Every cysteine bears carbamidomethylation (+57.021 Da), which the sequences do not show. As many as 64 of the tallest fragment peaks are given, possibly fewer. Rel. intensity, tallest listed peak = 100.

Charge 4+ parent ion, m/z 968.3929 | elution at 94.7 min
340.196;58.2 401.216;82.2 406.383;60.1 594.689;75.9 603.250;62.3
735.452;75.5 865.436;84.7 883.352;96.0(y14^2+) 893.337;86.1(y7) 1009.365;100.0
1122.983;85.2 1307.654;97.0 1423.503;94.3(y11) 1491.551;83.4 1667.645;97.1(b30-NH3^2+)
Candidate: AAATAAAMVDKWEGEDEDEDVKDNWDDEDEDEEK [0.60]
Neutral mass: 3869.542 Da

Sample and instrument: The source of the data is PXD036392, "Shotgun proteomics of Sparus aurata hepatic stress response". The sample was sourced from Sparus aurata. Proteolytic enzyme: trypsin. Instrument used: Q Exactive.